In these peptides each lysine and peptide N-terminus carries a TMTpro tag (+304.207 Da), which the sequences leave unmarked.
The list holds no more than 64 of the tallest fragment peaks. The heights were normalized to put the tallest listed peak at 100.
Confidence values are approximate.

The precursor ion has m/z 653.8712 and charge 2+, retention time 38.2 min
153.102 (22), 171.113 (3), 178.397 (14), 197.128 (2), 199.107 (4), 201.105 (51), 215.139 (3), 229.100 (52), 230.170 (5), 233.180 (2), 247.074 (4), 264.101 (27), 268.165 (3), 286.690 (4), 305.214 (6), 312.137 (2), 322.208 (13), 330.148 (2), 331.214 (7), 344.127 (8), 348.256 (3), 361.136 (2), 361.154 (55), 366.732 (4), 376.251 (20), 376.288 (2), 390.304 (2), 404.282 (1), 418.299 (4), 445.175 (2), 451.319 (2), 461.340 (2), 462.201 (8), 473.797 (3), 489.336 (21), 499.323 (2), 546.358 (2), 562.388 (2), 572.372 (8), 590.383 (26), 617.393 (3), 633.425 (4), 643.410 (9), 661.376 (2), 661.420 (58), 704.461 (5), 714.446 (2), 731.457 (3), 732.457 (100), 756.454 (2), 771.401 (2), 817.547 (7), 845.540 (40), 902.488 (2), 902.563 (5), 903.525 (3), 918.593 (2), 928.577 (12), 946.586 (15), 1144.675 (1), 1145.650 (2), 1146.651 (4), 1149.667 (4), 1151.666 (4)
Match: ALTAAITPMN
Confidence: confident
Modifications: only the fixed ones; Elemental formula: C51[13C]7H100N12[15N]2O17S; Calculated mass: 1305.7287 Da; Precursor mass error: -0.7 ppm; Backbone bonds with an ion: 8 of 9; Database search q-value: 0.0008; Protein's organism: Saccharomyces cerevisiae; Cleavage: one end was not made by the enzyme; Order not fixed by the main ion series: M9-N10
Identified fragments: 264.101: y2 +MN; 361.154: y3 +P; 462.201: y4 +T; 376.251: b1 +A; 489.336: b2 +L; 590.383: b3 +T; 661.420: b4 +A; 732.457: b5 +A; 845.540: b6 +I; 946.586: b7 +T; 247.074: y2-NH3; 344.127: y3-NH3; 445.175: y4-NH3; 572.372: b3-H2O; 643.410: b4-H2O; 714.446: b5-H2O; 928.577: b7-H2O; 348.256: a1; 461.340: a2; 562.388: a3; 633.425: a4; 704.461: a5; 817.547: a6; 918.593: a7; 171.113: TP-CO internal; 197.128: LT-H2O internal; 199.107: TP internal; 201.105: PM-CO internal; 215.139: LT internal; 229.100: PM internal; 312.137: TPM-H2O internal; 330.148: TPM internal; 305.214: tag ion

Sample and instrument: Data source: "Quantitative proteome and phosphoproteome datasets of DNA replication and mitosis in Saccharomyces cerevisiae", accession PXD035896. Origin (species): Saccharomyces cerevisiae. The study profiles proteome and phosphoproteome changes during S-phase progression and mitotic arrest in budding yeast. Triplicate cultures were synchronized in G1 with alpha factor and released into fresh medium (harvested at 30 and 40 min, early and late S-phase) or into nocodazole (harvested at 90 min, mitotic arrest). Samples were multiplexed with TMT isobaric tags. Cells harvested by centrifugation, rinsed with 20% TCA, digested, TMT-labelled and multiplexed; proteome and phosphopeptide-enriched fractions analysed on Orbitrap Fusion Lumos and Orbitrap Eclipse. The sample: strain: W303; material: cells; genotype: wild type; medium: YEPD (yeast extract, peptone, glucose); method: TMT isobaric labelling. Proteins were cut into peptides with trypsin. MS/MS fragmentation: HCD.